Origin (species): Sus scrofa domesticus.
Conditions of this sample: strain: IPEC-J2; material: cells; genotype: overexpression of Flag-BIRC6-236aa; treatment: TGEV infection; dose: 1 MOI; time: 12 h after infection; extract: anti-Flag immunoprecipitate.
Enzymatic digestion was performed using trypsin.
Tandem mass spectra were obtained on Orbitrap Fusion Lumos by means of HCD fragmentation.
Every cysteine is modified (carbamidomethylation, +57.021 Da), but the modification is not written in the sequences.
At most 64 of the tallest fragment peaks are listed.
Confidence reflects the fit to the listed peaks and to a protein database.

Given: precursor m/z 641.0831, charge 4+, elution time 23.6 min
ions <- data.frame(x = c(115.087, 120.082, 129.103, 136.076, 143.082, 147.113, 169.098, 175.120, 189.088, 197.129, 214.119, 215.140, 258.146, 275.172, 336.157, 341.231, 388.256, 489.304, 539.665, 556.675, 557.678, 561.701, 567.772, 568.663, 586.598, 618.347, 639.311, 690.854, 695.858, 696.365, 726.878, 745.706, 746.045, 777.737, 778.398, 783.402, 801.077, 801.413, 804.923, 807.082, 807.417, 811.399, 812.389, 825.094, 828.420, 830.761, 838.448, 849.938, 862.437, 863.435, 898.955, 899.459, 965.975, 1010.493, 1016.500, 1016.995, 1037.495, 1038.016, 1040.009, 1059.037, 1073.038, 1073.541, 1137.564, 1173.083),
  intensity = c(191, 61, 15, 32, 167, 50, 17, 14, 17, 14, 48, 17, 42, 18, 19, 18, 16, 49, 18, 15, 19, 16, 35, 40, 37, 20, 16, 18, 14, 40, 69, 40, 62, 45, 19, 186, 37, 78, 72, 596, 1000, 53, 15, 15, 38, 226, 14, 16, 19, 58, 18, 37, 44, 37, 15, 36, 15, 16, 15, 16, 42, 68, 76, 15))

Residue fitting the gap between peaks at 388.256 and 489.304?
Spacing 101.048 -> threonine (T), residue mass 101.048.

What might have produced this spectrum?
AAALRPEEDGVFRPSEAFETLQK
Estimated probability: 99%

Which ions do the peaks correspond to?
* 115.087 = a2
* 120.082 = immonium F
* 129.103 = y1-H2O
* 143.082 = b2
* 147.113 = y1
* 197.129 = TL-H2O internal
* 214.119 = b3
* 215.140 = TL internal
* 258.146 = y2-NH3
* 275.172 = y2
* 341.231 = ALR internal
* 388.256 = y3
* 489.304 = y4
* 618.347 = y5
* 726.878 = y12^2+
* 745.706 = y19^3+
* 746.045 = y19^3+ iso1
* 783.402 = y20^3+
* 804.923 = y14^2+
* 807.082 = y21^3+
* 807.417 = y21^3+ iso1
* 830.761 = y22^3+
* 838.448 = b8
* 862.437 = y15^2+
* 863.435 = b16^2+
* 898.955 = b17^2+
* 899.459 = b17^2+ iso1
* 1010.493 = b10
* 1040.009 = y18^2+

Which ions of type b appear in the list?
b2, b3, b8, b10, b16 and b17.

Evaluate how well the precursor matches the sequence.
The mass error is +4.3 ppm, as the calculated m/z is 641.0803.